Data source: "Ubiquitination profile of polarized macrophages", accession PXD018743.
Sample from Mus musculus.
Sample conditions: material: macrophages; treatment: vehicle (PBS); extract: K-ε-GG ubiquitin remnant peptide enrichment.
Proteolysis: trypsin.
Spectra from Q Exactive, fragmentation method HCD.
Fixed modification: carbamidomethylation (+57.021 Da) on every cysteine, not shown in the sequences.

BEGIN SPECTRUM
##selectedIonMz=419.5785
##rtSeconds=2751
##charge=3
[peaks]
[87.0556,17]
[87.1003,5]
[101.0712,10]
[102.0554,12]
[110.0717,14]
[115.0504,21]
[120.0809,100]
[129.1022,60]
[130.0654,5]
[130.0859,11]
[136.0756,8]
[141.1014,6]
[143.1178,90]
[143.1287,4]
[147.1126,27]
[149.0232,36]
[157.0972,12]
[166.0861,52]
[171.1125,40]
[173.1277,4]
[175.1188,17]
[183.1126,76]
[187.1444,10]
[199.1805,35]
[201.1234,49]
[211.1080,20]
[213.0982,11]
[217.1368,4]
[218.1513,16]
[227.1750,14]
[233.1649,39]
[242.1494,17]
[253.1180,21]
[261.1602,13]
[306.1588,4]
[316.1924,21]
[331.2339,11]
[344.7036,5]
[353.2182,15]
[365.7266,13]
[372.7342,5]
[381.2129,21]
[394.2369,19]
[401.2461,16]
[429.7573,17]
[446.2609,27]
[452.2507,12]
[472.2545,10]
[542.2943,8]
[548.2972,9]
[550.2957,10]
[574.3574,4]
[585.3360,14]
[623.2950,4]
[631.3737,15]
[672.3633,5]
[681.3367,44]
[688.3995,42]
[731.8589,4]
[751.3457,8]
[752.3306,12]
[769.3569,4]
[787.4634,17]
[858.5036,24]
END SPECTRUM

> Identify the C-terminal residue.
K = lysine.

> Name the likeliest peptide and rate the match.
1. EVGLAVK[+114.0429]DLAK (confidence 0.99)

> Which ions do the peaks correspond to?
- y1-H2O, 129.1022
- a2, 201.1234
- y5, 688.3995
- y4, 446.2609
- y1, 147.1126
- y7, 858.5036
- b4-H2O, 381.2129
- b2-H2O, 211.1080
- y6^2, 394.2369
- y6, 787.4634
- int GLA, 242.1494
- y7^2, 429.7573
- y2, 218.1513
- a1, 102.0554
- b5-H2O, 452.2507
- y1-NH3, 130.0859
- y3, 331.2339
- int K[+114.0429]DLA, 542.2943
- y5^2, 344.7036